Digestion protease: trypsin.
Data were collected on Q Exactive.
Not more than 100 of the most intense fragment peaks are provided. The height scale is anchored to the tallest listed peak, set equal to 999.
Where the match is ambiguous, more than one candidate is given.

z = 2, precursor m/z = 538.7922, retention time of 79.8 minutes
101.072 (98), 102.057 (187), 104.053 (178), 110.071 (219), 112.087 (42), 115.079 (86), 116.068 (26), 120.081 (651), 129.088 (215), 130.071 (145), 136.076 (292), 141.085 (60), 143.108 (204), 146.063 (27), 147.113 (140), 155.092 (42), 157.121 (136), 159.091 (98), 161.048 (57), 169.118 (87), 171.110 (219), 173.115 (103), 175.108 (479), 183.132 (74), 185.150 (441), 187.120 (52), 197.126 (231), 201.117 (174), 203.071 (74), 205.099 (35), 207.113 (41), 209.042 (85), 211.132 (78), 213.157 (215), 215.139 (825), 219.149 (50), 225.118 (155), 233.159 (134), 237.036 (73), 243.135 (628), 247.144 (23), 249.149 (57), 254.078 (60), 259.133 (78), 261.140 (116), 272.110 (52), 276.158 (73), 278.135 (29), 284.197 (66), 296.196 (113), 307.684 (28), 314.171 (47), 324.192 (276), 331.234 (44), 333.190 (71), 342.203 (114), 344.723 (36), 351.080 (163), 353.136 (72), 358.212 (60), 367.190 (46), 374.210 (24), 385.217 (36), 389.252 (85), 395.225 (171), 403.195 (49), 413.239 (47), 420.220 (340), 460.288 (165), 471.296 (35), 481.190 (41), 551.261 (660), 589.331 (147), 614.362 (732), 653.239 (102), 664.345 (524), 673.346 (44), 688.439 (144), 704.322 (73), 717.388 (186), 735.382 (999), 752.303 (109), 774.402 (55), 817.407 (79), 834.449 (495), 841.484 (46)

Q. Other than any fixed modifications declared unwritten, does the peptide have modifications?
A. No reportable modification.

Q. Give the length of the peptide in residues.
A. 10 amino acid residues.

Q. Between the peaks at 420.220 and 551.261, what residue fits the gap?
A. The observed gap, 131.041, agrees with the residue mass of methionine (M), 131.040.

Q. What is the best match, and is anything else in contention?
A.
1. ELVALMSASR, probability 99%

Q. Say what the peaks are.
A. a1 102.057 | imm(M) 104.053 | imm(R-NH3) 112.087 | a2 215.139 | b2 243.135 | internal LVA 284.197 | b3-H2O 324.192 | y3 333.190 | b3 342.203 | y4-NH3 403.195 | b4 413.239 | y4 420.220 | y5 551.261 | y6 664.345 | y7 735.382 | y8 834.449

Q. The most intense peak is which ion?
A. The peak at m/z 735.382 comes from y7, that is, the last 7 residues (ALMSASR), charge 1+.